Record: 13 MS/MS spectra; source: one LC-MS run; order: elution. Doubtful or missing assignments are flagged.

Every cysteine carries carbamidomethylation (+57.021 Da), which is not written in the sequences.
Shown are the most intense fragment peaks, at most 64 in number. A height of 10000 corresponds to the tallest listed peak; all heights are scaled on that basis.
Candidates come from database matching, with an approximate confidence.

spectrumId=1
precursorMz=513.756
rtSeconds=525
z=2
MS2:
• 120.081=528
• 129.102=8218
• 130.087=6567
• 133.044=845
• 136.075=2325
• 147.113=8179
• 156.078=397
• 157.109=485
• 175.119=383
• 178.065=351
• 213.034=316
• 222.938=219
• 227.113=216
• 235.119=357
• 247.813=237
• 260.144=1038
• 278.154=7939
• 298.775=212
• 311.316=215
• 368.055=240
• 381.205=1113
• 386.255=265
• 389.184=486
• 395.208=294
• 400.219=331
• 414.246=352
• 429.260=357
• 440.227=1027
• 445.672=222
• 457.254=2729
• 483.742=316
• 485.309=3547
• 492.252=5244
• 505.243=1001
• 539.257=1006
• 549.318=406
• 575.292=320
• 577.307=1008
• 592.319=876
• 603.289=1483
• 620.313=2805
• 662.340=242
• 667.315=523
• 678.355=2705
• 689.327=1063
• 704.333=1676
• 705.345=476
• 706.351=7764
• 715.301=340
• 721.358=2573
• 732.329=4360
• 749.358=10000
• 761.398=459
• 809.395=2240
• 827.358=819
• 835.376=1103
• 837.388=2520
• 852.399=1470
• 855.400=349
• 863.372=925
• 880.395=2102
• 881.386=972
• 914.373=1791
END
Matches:
  RK[Carbamyl]EYEMK - 75%
  [Carbamyl]-RKEYEMK - 15%
Annotation (best match):
m/z 129.102: y1-H2O
m/z 130.087: y1-NH3
m/z 136.075: imm. Y
m/z 147.113: y1
m/z 260.144: y2-H2O
m/z 278.154: y2
m/z 389.184: y3-H2O
m/z 429.260: a3
m/z 440.227: b3-NH3
m/z 457.254: b3
m/z 505.243: precursor-NH3++
m/z 592.319: a4
m/z 603.289: b4-NH3
m/z 620.313: b4
m/z 721.358: a5
m/z 732.329: b5-NH3
m/z 749.358: b5
m/z 852.399: y6-H2O
m/z 863.372: b6-NH3
m/z 880.395: b6

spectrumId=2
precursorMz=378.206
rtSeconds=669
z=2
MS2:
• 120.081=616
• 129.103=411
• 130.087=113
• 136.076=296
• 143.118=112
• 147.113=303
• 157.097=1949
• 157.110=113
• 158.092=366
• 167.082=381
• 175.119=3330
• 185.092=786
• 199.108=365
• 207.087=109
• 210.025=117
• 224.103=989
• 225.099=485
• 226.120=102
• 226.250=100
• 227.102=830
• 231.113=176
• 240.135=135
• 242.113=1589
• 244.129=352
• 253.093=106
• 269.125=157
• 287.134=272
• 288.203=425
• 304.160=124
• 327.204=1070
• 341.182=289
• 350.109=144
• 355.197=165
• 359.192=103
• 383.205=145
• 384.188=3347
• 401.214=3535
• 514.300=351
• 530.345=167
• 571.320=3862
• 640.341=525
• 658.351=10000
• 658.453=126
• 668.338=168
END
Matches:
  PSGIPER - 99%
Elemental formula: C32H54N10O11
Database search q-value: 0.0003
Order not fixed by the main ion series: none
Annotation:
m/z 157.097: a2
m/z 157.110: y1-H2O
m/z 158.092: y1-NH3
m/z 167.082: b2-H2O
m/z 175.119: y1
m/z 185.092: b2
m/z 199.108: internal PE-CO
m/z 224.103: b3-H2O
m/z 227.102: internal PE
m/z 242.113: b3
m/z 287.134: y2-NH3
m/z 304.160: y2
m/z 327.204: a4
m/z 355.197: b4
m/z 383.205: y3-H2O
m/z 384.188: y3-NH3
m/z 401.214: y3
m/z 514.300: y4
m/z 571.320: y5
m/z 640.341: y6-H2O
m/z 658.351: y6

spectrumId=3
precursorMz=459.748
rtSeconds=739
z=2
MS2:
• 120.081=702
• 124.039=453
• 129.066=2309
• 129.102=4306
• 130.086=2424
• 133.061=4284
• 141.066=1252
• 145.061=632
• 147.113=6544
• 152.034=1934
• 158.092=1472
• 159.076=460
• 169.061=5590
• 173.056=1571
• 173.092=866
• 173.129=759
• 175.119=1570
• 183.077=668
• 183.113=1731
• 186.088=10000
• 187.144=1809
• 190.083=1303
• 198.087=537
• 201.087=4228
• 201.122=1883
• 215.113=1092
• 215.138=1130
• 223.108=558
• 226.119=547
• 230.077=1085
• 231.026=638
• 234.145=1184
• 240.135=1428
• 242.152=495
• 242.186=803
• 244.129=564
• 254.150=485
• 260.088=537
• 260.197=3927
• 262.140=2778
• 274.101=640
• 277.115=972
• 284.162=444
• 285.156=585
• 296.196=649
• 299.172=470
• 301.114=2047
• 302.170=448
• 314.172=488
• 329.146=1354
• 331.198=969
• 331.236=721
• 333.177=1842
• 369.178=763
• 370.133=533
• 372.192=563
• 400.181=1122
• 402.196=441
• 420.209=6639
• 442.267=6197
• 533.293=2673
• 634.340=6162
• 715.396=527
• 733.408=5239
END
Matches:
  GQVTISADK - 99%
Elemental formula: C38H67N11O15
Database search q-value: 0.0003
Source protein: Immunoglobulin heavy variable 5-51 (IGHV5-51, A0A0C4DH38)
Cleavage: one end was not made by the enzyme
Order not fixed by the main ion series: G1-Q2
Annotation:
m/z 129.102: y1-H2O
m/z 130.086: y1-NH3
m/z 141.066: internal SA-H2O
m/z 147.113: y1
m/z 158.092: a2
m/z 159.076: internal SA
m/z 169.061: b2-NH3
m/z 173.129: internal VT-CO
m/z 183.113: internal VT-H2O
m/z 186.088: b2
m/z 187.144: internal TI-CO
m/z 201.122: internal VT
m/z 215.138: internal TI
m/z 244.129: y2-H2O
m/z 262.140: y2
m/z 274.101: internal SAD
m/z 284.162: internal TIS-H2O
m/z 285.156: b3
m/z 302.170: internal TIS
m/z 333.177: y3
m/z 369.178: b4-NH3
m/z 402.196: y4-H2O
m/z 420.209: y4
m/z 442.267: internal QVTI
m/z 533.293: y5
m/z 634.340: y6
m/z 715.396: y7-H2O
m/z 733.408: y7

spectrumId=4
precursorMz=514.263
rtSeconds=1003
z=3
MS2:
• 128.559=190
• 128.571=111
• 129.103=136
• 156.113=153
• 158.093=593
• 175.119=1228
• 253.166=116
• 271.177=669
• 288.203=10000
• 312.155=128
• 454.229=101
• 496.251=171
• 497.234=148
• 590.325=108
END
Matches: no reliable match

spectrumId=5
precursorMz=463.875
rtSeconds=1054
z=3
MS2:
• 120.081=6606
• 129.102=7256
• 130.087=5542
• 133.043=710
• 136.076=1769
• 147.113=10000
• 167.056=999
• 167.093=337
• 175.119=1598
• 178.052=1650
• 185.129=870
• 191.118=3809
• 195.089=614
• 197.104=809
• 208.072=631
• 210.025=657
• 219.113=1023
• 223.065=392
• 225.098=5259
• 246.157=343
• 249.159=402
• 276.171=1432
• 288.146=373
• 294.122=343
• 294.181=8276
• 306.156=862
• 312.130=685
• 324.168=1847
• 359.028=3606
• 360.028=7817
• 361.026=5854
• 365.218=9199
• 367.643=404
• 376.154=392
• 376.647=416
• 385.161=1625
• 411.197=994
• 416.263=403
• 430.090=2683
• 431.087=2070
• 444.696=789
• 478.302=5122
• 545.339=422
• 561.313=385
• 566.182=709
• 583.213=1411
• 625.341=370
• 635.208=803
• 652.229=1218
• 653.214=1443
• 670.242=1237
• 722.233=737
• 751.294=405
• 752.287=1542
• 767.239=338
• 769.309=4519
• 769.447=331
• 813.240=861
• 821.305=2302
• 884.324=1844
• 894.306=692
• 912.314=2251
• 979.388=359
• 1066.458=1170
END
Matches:
  VSHSED[Dehydrated]DCLAFK - 35%
  VSHSEDD[Dehydrated]CLAFK - 35%
  VSHSE[Dehydrated]DDCLAFK - 15%
Source protein: Complement C3 (C3, P01024)
Annotation (best match):
m/z 120.081: imm. F
m/z 129.102: y1-H2O
m/z 130.087: y1-NH3
m/z 133.043: imm. C(cam)
m/z 147.113: y1
m/z 185.129: internal LA
m/z 191.118: internal AF-CO
m/z 197.104: internal SH-CO
m/z 219.113: internal AF
m/z 225.098: internal SH
m/z 276.171: y2-H2O
m/z 294.122: internal SHS-H2O
m/z 294.181: y2
m/z 306.156: b3-H2O
m/z 312.130: internal SHS
m/z 324.168: b3
m/z 365.218: y3
m/z 367.643: b7-H2O++
m/z 376.647: b7++
m/z 411.197: b4
m/z 478.302: y4
m/z 752.287: b7
m/z 884.324: a8
m/z 894.306: b8-H2O
m/z 912.314: b8
m/z 1066.458: y9

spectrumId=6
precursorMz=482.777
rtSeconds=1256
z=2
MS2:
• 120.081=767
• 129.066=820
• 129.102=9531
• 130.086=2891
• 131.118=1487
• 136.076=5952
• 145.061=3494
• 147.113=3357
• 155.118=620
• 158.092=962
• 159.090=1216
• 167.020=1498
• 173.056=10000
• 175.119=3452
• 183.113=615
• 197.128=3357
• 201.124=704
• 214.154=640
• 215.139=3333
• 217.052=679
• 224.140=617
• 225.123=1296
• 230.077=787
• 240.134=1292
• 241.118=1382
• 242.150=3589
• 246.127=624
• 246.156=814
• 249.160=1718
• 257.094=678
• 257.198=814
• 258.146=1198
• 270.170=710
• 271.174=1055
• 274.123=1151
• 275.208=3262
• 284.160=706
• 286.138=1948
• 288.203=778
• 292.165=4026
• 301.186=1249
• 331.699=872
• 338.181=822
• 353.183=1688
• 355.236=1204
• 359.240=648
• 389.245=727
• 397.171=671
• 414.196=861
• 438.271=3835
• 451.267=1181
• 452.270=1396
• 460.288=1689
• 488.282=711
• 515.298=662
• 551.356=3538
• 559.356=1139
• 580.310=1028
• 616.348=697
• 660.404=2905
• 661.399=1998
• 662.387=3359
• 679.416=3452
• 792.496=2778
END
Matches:
  [Carbamyl]-EIQIYKK - 90%
Elemental formula: C44H73N11O13
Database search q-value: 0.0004
Source protein: Apolipoprotein B-100 (APOB, P04114)
Order not fixed by the main ion series: none
Annotation:
m/z 129.102: y1-H2O
m/z 130.086: y1-NH3
m/z 136.076: imm. Y
m/z 145.061: a1
m/z 147.113: y1
m/z 173.056: b1
m/z 214.154: internal IQ-CO
m/z 242.150: internal IQ
m/z 257.198: y2-H2O
m/z 258.146: a2
m/z 275.208: y2
m/z 286.138: b2
m/z 292.165: internal YK
m/z 331.699: y5-NH3++
m/z 355.236: internal IQI
m/z 397.171: b3-NH3
m/z 414.196: b3
m/z 438.271: y3
m/z 551.356: y4
m/z 662.387: y5-NH3
m/z 679.416: y5
m/z 792.496: y6

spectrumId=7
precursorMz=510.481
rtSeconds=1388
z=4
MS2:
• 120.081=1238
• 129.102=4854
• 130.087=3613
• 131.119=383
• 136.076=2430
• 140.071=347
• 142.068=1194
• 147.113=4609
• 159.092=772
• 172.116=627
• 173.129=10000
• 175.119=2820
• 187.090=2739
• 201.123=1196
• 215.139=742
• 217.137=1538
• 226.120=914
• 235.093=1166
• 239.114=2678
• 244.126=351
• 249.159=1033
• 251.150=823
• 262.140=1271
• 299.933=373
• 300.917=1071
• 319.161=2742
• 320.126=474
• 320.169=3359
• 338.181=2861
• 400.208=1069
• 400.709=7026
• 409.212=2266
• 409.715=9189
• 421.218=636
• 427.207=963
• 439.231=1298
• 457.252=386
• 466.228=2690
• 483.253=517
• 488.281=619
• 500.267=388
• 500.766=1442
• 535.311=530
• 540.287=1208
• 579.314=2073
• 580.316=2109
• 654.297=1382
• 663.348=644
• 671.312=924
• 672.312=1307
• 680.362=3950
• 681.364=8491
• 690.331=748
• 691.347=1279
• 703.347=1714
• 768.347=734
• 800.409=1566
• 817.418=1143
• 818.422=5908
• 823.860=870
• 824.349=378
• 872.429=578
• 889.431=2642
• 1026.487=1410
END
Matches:
  MMLQDQEHHWYLHDR - 90%
Elemental formula: C89H127N27O25S2
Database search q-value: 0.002
Source protein: Kallistatin (SERPINA4, P29622)
Cleavage: one end was not made by the enzyme
Order not fixed by the main ion series: M1-Q4, D5-H8, H13-D14
Annotation:
m/z 136.076: imm. Y
m/z 159.092: imm. W
m/z 175.119: y1
m/z 235.093: a2
m/z 262.140: y4-NH3++
m/z 427.207: y3
m/z 540.287: y4
m/z 703.347: y5
m/z 768.347: y11++
m/z 823.860: y12-NH3++
m/z 889.431: y6
m/z 1026.487: y7

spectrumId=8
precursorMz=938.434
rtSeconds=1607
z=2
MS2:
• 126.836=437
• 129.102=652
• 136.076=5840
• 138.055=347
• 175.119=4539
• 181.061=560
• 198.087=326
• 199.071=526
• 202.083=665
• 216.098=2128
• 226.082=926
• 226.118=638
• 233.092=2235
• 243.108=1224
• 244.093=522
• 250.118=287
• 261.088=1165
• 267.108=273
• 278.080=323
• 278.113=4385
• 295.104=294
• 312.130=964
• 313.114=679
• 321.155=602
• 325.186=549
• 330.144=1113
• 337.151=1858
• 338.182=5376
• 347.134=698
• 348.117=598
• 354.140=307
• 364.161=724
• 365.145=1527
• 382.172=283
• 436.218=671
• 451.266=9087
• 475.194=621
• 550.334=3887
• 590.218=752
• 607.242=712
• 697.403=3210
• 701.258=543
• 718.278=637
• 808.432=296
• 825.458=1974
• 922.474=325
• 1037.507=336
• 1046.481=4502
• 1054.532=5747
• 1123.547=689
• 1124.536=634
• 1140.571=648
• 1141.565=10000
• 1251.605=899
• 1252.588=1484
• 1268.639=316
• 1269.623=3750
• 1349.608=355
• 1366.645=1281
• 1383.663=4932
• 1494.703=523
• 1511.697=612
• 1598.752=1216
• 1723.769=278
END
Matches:
  YNSQNQSNN[Deamidated]QFVLYR - 55%
  YNSQNQSN[Deamidated]NQFVLYR - 45%
Source protein: Kininogen-1 (KNG1, P01042)
Annotation (best match):
m/z 136.076: imm. Y
m/z 175.119: y1
m/z 198.087: internal SQ-H2O
m/z 202.083: internal NS
m/z 216.098: internal SQ
m/z 243.108: internal QN
m/z 244.093: internal N[Deamidated]Q
m/z 250.118: a2
m/z 261.088: b2-NH3
m/z 278.113: b2
m/z 321.155: y2-NH3
m/z 337.151: a3
m/z 338.182: y2
m/z 347.134: b3-H2O
m/z 348.117: b3-NH3
m/z 365.145: b3
m/z 451.266: y3
m/z 475.194: b4-H2O
m/z 550.334: y4
m/z 590.218: b5-NH3
m/z 607.242: b5
m/z 697.403: y5
m/z 718.278: b6-NH3
m/z 808.432: y6-NH3
m/z 825.458: y6
m/z 1037.507: y8-NH3
m/z 1054.532: y8
m/z 1123.547: y9-H2O
m/z 1124.536: y9-NH3
m/z 1141.565: y9
m/z 1251.605: y10-H2O
m/z 1252.588: y10-NH3
m/z 1269.623: y10
m/z 1366.645: y11-NH3
m/z 1383.663: y11
m/z 1494.703: y12-NH3
m/z 1598.752: y13

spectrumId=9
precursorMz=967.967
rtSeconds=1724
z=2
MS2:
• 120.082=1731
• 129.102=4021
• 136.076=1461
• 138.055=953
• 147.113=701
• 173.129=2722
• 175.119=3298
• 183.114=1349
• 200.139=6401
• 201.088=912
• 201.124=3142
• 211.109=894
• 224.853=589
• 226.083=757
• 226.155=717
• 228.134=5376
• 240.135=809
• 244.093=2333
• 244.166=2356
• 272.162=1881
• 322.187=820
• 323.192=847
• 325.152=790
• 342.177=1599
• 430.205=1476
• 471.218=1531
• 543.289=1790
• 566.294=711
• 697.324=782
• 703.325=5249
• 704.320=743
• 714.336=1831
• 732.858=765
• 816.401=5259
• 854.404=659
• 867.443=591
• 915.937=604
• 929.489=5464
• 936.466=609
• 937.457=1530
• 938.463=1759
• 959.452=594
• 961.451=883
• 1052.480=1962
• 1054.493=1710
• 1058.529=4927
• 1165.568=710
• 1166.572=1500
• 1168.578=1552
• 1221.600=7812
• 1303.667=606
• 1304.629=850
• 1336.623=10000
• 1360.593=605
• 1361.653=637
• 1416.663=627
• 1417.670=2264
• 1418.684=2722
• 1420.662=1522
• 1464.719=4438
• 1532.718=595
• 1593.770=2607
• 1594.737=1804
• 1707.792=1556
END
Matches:
  NLNEKDYELLCLD[Dehydrated]GTR - 55%
  NLNEKDYELLCLDGT[Dehydrated]R - 30%
Source protein: Serotransferrin (TF, P02787)
Annotation (best match):
m/z 136.076: imm. Y
m/z 175.119: y1
m/z 200.139: a2
m/z 211.109: b2-NH3
m/z 226.083: internal NE-H2O
m/z 228.134: b2
m/z 244.093: internal NE
m/z 325.152: b3-NH3
m/z 342.177: b3
m/z 430.205: y4
m/z 471.218: b4
m/z 543.289: y5
m/z 697.324: b6-NH3
m/z 703.325: y6
m/z 714.336: b6
m/z 732.858: y12++
m/z 816.401: y7
m/z 854.404: y14++
m/z 929.489: y8
m/z 959.452: precursor-NH3++
m/z 1058.529: y9
m/z 1221.600: y10
m/z 1336.623: y11
m/z 1464.719: y12
m/z 1593.770: y13
m/z 1707.792: y14

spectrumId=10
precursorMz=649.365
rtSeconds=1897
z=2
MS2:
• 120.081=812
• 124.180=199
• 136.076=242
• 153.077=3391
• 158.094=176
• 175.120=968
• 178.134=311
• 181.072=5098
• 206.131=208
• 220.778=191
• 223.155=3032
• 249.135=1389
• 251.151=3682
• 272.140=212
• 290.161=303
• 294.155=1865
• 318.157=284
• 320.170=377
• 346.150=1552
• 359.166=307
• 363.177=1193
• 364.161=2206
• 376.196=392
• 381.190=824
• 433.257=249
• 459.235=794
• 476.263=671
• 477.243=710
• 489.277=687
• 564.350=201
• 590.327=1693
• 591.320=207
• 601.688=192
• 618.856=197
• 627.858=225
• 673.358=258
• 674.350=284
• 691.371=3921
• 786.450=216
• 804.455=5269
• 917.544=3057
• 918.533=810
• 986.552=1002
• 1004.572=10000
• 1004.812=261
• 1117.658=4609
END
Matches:
  [Carbamyl]-HLSLLTTLSNR - 90%
Elemental formula: C55H96N18O18
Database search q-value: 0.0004
Source protein: Vitamin D-binding protein (GC, P02774)
Order not fixed by the main ion series: S9-N10
Annotation:
m/z 153.077: a1
m/z 158.094: y1-NH3
m/z 175.120: y1
m/z 181.072: b1
m/z 272.140: y2-NH3
m/z 294.155: b2
m/z 359.166: y3-NH3
m/z 363.177: b3-H2O
m/z 376.196: y3
m/z 381.190: b3
m/z 476.263: b4-H2O
m/z 489.277: y4
m/z 590.327: y5
m/z 673.358: y6-H2O
m/z 674.350: y6-NH3
m/z 691.371: y6
m/z 786.450: y7-H2O
m/z 804.455: y7
m/z 917.544: y8
m/z 986.552: y9-H2O
m/z 1004.572: y9
m/z 1117.658: y10

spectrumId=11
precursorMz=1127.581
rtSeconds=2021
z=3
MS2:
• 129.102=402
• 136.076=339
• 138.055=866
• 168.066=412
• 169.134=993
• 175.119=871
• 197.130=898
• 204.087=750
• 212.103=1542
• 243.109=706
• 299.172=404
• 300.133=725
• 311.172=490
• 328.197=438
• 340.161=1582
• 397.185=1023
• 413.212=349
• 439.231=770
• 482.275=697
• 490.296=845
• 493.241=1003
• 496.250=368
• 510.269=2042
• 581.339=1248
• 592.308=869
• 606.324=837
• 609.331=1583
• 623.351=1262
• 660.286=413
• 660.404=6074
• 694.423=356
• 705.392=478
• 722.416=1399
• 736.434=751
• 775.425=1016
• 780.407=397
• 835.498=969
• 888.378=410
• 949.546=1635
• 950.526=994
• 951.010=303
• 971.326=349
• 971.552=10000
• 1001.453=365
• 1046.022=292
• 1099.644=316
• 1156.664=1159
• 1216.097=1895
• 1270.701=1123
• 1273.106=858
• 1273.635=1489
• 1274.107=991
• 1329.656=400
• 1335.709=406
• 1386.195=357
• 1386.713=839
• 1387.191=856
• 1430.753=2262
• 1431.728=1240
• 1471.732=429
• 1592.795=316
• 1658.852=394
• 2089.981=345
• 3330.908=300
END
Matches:
  VPNQGIIINPMLSDETNICNGKPVDGLTTLR as its M+1 isotope - 65%
  VPNQGIIIN[Deamidated]PMLSDETNICNGKPVDGLTTLR - 15%
Annotation (best match):
m/z 169.134: a2
m/z 175.119: y1
m/z 197.130: b2
m/z 212.103: internal PN
m/z 243.109: internal NQ
m/z 299.172: internal QGI
m/z 311.172: b3
m/z 340.161: internal PNQ
m/z 397.185: internal PNQG
m/z 413.212: internal NQGI
m/z 439.231: b4
m/z 490.296: y4
m/z 496.250: b5
m/z 510.269: internal PNQGI
m/z 581.339: a6
m/z 592.308: b6-NH3
m/z 609.331: b6
m/z 623.351: internal PNQGII
m/z 660.404: y6
m/z 694.423: a7
m/z 705.392: b7-NH3
m/z 722.416: b7
m/z 775.425: y7
m/z 835.498: b8
m/z 949.546: b9
m/z 971.552: y9
m/z 1099.644: y10
m/z 1156.664: y11
m/z 1216.097: y22++
m/z 1270.701: y12
m/z 1273.106: y23++
m/z 1329.656: y24++
m/z 1386.195: y25++
m/z 1430.753: y13
m/z 2089.981: y19

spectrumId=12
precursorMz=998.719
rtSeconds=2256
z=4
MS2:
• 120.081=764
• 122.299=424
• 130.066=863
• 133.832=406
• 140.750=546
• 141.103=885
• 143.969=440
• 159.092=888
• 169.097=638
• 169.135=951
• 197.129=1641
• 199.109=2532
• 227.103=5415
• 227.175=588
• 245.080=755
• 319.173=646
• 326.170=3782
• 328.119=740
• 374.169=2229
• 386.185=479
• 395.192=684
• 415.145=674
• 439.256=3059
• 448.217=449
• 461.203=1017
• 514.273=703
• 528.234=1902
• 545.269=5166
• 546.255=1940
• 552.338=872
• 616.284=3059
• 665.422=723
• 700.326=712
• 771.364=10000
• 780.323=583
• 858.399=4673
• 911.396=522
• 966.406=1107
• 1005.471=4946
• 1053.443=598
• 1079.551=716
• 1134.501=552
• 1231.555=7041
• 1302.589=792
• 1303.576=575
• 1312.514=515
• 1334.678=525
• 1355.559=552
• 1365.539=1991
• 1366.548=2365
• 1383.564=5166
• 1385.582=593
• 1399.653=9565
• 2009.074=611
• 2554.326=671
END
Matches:
  LHDNQN[Deamidated]GWSGDSAPVELILSDETLPAPEFSPEPESGR - 70%
  LHDN[Deamidated]QNGWSGDSAPVELILSDETLPAPEFSPEPESGR - 15%
Source protein: Alpha-1B-glycoprotein (A1BG, P04217)
Annotation (best match):
m/z 120.081: imm. F
m/z 141.103: internal AP-CO
m/z 159.092: imm. W
m/z 169.097: internal AP
m/z 169.135: internal PV-CO
m/z 197.129: internal PV
m/z 199.109: internal PE-CO
m/z 227.103: internal PE
m/z 227.175: internal LI
m/z 319.173: y3
m/z 326.170: internal PVE
m/z 374.169: internal PEF
m/z 386.185: y7++
m/z 395.192: internal PAPE
m/z 439.256: internal PVEL
m/z 448.217: y4
m/z 461.203: internal PEFS
m/z 528.234: y5-NH3
m/z 545.269: y5
m/z 552.338: internal PVELI
m/z 616.284: y11++
m/z 665.422: internal PVELIL
m/z 700.326: y13++
m/z 771.364: y7
m/z 780.323: b7
m/z 858.399: y8
m/z 911.396: b17++
m/z 966.406: b8
m/z 1005.471: y9
m/z 1053.443: b9
m/z 1134.501: y10
m/z 1231.555: y11
m/z 1302.589: y12
m/z 1312.514: b12
m/z 1355.559: a13
m/z 1365.539: b13-H2O
m/z 1366.548: b13-NH3
m/z 1383.564: b13
m/z 1399.653: y13

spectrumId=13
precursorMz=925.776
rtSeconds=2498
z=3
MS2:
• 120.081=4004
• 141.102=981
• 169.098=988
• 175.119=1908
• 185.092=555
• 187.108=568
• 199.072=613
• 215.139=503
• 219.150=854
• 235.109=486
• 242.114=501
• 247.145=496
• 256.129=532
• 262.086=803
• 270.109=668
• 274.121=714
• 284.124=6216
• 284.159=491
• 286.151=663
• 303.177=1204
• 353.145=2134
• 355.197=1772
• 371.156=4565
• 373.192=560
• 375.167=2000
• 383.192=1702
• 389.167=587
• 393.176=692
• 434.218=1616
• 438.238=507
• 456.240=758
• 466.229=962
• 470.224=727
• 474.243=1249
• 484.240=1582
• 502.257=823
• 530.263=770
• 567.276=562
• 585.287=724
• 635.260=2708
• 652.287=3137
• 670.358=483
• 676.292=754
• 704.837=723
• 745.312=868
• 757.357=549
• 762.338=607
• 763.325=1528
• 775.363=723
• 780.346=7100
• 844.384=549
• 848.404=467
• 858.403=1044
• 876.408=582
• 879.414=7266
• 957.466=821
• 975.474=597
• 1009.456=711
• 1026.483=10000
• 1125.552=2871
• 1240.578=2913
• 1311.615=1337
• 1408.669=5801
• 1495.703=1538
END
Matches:
  ESATITCLVTGFSPADVFVQW[Dioxidation]MQR - 90%
Elemental formula: C122H187N31O39S2
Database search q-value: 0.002
Order not fixed by the main ion series: E1-T4, I5-C7, T10-F12
Annotation:
m/z 120.081: imm. F
m/z 141.102: internal PA-CO
m/z 169.098: internal PA
m/z 175.119: y1
m/z 185.092: internal SP
m/z 199.072: b2-H2O
m/z 215.139: internal TI
m/z 219.150: internal VF-CO
m/z 235.109: internal FS
m/z 247.145: internal VF
m/z 256.129: internal SPA
m/z 262.086: internal TC
m/z 270.109: b3-H2O
m/z 274.121: internal CL
m/z 284.124: internal PAD
m/z 286.151: y2-NH3
m/z 303.177: y2
m/z 371.156: b4-H2O
m/z 373.192: internal CLV
m/z 375.167: internal ITC
m/z 383.192: internal PADV
m/z 389.167: b4
m/z 393.176: internal TGFS
m/z 434.218: y3
m/z 484.240: b5-H2O
m/z 530.263: internal PADVF
m/z 585.287: b6-H2O
m/z 635.260: y4-NH3
m/z 652.287: y4
m/z 704.837: y11++
m/z 745.312: b7-H2O
m/z 763.325: b7
m/z 780.346: y5
m/z 858.403: b8-H2O
m/z 876.408: b8
m/z 879.414: y6
m/z 957.466: b9-H2O
m/z 975.474: b9
m/z 1009.456: y7-NH3
m/z 1026.483: y7
m/z 1125.552: y8
m/z 1240.578: y9
m/z 1311.615: y10
m/z 1408.669: y11
m/z 1495.703: y12

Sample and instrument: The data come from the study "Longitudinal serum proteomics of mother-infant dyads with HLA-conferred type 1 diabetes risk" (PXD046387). Source organism: Homo sapiens. Serum diluted in 8 M urea, reduced (DTT), alkylated (IAA), trypsin digested, SepPak desalted; 500 ng on EASY-nLC 1200 with 40 cm C18 column, Q Exactive HF, data-dependent top-15 HCD. Recorded for this sample: material: serum; clinical group: HLA-conferred type 1 diabetes risk. Protein cleavage by trypsin. Acquired on Q Exactive HF with HCD.